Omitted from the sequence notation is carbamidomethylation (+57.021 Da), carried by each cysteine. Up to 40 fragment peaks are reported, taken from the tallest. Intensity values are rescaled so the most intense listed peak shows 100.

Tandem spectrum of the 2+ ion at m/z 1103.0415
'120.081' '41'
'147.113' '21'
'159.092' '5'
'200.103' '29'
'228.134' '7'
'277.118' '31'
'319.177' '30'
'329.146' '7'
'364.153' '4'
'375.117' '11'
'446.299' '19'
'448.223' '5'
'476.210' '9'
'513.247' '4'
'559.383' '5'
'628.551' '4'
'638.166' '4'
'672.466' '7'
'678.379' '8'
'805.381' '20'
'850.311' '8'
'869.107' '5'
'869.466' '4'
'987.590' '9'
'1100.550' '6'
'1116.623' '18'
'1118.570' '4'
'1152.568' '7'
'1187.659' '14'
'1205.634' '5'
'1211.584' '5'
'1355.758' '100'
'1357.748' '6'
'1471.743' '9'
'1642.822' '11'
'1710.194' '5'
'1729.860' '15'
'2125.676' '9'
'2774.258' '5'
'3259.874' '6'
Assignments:
- 1355.758: y12
- 120.081: F immonium
- 277.118: int. FE
- 200.103: b3
- 147.113: y1
- 446.299: y4
- 1116.623: y9
- 1729.860: y16
- 1187.659: y10
- 375.117: int. SN[+0.9840]GD
- 1642.822: y15
- 987.590: y8
- 476.210: b5
- 678.379: y12++
- 850.311: b9
- 672.466: y6
- 559.383: y5
- 159.092: W immonium
Suggested sequence: AGAFESN[+0.9840]GDPAAEWELLTVVK, probability 0.90
Modified residues: deamidation on N7
Chemical formula: C99H149N23O34
Error: +2.1 ppm
Source protein: Intraflagellar transport protein 140 (Tb10.61.2260, Q388F5)
Precursor neutral mass: 2204.068 Da
Stretches of unproven order: A1-A3, F4-E5, N7-D9, P10-A11, W14-E15, T18-V20

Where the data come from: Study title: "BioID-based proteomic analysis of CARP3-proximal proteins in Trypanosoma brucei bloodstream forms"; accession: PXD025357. Derived from Trypanosoma brucei. Conditions of this sample: material: cells; time: bloodstream form. Proteins were cut into peptides with trypsin. The measurements were made on Q Exactive. The peak lists were processed by MaxQuant, which moves fragments of known charge to their 1+ m/z.